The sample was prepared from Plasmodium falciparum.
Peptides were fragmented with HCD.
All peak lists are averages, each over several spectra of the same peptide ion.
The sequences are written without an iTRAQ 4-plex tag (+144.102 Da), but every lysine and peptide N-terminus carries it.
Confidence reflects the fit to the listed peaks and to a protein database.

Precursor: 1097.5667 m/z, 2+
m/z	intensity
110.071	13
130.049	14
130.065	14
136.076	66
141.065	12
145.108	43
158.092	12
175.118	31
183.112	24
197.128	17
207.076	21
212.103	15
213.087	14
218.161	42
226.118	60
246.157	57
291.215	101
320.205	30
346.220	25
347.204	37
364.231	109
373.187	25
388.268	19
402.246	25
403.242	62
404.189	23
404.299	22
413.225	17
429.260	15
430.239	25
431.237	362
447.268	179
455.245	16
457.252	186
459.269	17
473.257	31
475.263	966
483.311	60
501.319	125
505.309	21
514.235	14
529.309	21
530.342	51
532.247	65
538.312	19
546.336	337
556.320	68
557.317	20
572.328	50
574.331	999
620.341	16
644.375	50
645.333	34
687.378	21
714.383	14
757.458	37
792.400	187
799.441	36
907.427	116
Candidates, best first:
- TTQVPQFILDDFIQNDR (prob. 99%)
Explained intensity: 70%
Explained peaks:
145.108,whole tag
158.092,y1-NH3
175.118,y1
197.128,internal-VP
218.161,a1
226.118,internal-PQ
246.157,b1
347.204,b2
373.187,internal-PQF
404.189,y3
447.268,a3
457.252,b3-H2O
475.263,b3
514.235,y4-H2O
532.247,y4
546.336,a4
556.320,b4-H2O
557.317,b4-H2O 13C
574.331,b4
645.333,y5
714.383,internal-PQFILD
792.400,y6
799.441,b6
907.427,y7